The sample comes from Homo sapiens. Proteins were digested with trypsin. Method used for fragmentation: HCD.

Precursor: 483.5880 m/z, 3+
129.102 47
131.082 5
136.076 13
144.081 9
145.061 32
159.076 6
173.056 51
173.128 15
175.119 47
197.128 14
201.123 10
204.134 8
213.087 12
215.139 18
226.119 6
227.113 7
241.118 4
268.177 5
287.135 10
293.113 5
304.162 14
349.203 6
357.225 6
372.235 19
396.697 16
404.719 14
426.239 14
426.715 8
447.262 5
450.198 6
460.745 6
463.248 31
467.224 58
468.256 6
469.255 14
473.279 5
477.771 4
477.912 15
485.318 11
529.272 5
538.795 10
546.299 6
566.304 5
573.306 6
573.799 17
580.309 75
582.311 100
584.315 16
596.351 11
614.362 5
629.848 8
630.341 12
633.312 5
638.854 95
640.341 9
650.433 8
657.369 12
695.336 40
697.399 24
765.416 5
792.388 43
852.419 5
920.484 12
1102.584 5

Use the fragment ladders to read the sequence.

Converting the precursor at m/z 483.5880 (3+) to neutral mass gives 1447.742 Da.

y ladder (C-terminus first), start = water + proton (19.018):
y1 175.119: +156.101 = R
y2 304.162: +129.043 = E
y3 467.224: +163.062 = Y
y4 580.309: +113.085 = L/I
y5 695.336: +115.027 = D
y6 792.388: +97.052 = P
y7 920.484: +128.096 = K
Beyond the last y ion, up to the whole peptide (MH+): 528.27 = a gap (residues unknown)

b series, read from the N-terminus, starting from a proton (1.007):
b? 173.056: +172.049 = a gap that may be D + G (this step gives no order)
b? 529.272: +356.216 = a gap (residues unknown)
b? 657.369: +128.097 = K

Putting the steps together: (172.049 Da)(356.216 Da)KPDLYER. This is not a full sequence. L stands for leucine or isoleucine, which have the same mass.

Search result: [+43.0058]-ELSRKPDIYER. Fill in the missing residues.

[+43.0058]-E accounts for the 172.049 gap (calc. 172.048).
LSR accounts for the 356.216 gap (calc. 356.217).
The whole peptide comes to 1447.742 Da, against 1447.742 measured.

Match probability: 99%
Fragment ions:
136.08	imm. Y
145.06	a1
173.06	b1
173.13	int. LS-CO
175.12	y1
201.12	int. LS
213.09	int. PD
287.14	y2-NH3
293.11	int. YE
304.16	y2
357.23	int. LSR
372.24	int. SRK
396.70	y6++
426.24	y10+++
426.72	b7-NH3++
450.20	y3-NH3
460.75	y7++
467.22	y3
477.91	precursor-NH3+++
485.32	int. LSRK
529.27	b4
538.80	y8++
573.31	b9++
573.80	y9-NH3++
580.31	y4
582.31	y9++
629.85	y10-H2O++
630.34	y10-NH3++
638.85	y10++
640.34	b5-NH3
657.37	b5
695.34	y5
792.39	y6
852.42	b7-NH3
920.48	y7